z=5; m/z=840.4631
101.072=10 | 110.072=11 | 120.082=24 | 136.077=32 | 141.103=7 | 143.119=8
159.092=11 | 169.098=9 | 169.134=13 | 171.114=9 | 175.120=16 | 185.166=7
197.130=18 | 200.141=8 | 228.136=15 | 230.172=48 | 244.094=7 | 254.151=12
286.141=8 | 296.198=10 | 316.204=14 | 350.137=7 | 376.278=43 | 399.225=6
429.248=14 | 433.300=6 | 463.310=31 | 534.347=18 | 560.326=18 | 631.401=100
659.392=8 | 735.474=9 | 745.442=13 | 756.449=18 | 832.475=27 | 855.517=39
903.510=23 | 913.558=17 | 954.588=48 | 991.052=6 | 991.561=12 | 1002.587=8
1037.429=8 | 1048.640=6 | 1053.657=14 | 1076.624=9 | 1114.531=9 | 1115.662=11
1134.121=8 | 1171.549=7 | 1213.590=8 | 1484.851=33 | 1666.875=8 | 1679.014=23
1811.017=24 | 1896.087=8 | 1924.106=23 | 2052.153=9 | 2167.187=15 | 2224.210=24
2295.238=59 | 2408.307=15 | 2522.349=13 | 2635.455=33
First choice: SDK(+229.16)PVVVVGSMRPGTALGADGALNLYDAVLVASNPASK(+229.16) - 99%
Modifications: a TMT 6/10/11-plex tag on K3 and a TMT 6/10/11-plex tag on K38
Share of listed intensity explained: 79%
Organism: Cupriavidus necator
Neutral mass: 4197.279 Da
Residues the ladder does not order: S1-K3, P4-V5, G9-R12, P13-A16, Y26-V29
Peaks accounted for: immonium Y (136.077), internal PA-CO (141.103), internal LG-CO (143.119), internal PA (169.098), internal PV-CO (169.134), internal LG (171.114), internal PV (197.130), internal LN-CO (200.141), internal LN (228.136), tag ion (230.172), internal GAD (244.094), internal DAV (286.141), internal PVV (296.198), y4++ (316.204), internal YDA (350.137), y1 (376.278), internal DAVL (399.225), y2 (463.310), y3 (534.347), b3 (560.326), y4 (631.401), y5 (745.442), b5 (756.449), y6 (832.475), b6 (855.517), y7 (903.510), b7 (954.588), b18++ (991.052), b18++ isotope (991.561), y8 (1002.587), b8 (1053.657), y9 (1115.662), b12 (1484.851), b16 (1811.017), b17 (1924.106), b19 (2052.153), b20 (2167.187), b21 (2224.210), b22 (2295.238), b23 (2408.307), b24 (2522.349), b25 (2635.455)

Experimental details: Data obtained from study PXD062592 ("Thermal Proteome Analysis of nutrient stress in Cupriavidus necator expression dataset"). Organism: Cupriavidus necator H16. Sample conditions: strain: H16; material: cells. For digestion, trypsin was used. The instrument in this experiment was Q Exactive. These are deconvoluted peaks, so an ion of higher charge, the precursor included, can appear at its 1+ m/z.